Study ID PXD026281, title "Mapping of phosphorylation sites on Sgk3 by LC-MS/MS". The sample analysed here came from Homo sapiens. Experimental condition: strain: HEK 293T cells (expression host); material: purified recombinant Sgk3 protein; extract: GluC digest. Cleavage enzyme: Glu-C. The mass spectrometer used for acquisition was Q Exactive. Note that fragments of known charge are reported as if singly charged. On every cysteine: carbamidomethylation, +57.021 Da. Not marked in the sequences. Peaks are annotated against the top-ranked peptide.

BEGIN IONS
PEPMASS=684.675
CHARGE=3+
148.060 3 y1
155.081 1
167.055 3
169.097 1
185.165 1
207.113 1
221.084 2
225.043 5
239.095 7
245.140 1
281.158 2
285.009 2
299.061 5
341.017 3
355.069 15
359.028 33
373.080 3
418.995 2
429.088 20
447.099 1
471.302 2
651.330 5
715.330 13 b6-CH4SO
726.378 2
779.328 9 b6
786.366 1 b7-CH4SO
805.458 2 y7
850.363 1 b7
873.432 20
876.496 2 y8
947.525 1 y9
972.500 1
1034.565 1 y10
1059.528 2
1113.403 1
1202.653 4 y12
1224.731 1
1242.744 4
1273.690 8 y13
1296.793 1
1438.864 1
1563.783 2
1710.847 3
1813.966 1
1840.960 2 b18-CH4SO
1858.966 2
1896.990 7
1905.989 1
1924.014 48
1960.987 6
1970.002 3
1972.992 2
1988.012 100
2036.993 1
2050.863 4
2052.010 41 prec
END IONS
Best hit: M[Oxidation]GRRM[Oxidation]DAPASAAAVRAFLE (0.90)
Modified residues: oxidation on M1 and oxidation on M5
Elemental formula: C85H142N28O27S2
Calculated mass: 2051.0041 Da
Precursor neutral mass: 2051.003 Da
Residues whose order the peaks leave open: M1-D6, P8-A9, A13-L18